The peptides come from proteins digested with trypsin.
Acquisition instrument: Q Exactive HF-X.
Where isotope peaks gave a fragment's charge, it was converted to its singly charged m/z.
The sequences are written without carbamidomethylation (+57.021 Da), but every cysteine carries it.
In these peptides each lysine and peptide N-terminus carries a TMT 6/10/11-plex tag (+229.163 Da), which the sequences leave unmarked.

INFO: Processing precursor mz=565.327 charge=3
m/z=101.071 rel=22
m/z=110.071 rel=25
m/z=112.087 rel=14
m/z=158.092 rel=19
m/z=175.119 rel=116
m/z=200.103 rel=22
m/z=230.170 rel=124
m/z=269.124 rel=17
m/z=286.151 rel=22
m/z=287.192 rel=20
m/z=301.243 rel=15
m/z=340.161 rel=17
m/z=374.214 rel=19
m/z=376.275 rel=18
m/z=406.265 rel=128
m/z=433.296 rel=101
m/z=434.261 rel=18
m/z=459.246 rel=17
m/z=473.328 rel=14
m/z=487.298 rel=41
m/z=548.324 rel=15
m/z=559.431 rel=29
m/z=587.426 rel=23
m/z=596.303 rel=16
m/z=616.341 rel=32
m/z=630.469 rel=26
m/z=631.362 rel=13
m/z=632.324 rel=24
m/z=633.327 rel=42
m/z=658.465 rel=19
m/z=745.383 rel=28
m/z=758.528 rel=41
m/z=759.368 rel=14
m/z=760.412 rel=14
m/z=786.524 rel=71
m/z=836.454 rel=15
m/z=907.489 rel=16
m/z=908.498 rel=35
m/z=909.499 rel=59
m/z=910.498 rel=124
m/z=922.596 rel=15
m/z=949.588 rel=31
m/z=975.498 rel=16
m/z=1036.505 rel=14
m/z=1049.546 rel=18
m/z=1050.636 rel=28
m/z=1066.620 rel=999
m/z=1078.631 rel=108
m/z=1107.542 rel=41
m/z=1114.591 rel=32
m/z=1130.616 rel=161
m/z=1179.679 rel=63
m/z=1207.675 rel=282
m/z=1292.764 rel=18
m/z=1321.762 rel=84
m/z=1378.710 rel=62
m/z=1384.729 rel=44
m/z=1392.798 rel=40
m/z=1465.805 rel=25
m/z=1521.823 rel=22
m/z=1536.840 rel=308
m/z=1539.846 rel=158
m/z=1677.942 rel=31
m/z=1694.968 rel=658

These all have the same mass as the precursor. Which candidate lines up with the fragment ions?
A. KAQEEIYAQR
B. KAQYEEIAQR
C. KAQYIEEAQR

B
Series b and y, matched ions: 7 for A, 13 for B and 9 for C.

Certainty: 99%
Explained peaks:
- y1, 175.119
- y3, 374.214
- y4, 487.298
- y5, 616.341
- y6, 745.383
- y8, 1036.505
- y9, 1107.542
- b1, 587.426
- b2, 658.465
- b3, 786.524
- b4, 949.588
- b5, 1078.631
- b6, 1207.675
- y1-NH3, 158.092
- y2-NH3, 286.151
- a1, 559.431
- a2, 630.469
- a3, 758.528
- a5, 1050.636
- a6, 1179.679
- imm. Q, 101.071
- imm. R-NH3, 112.087
- tag ion, 230.170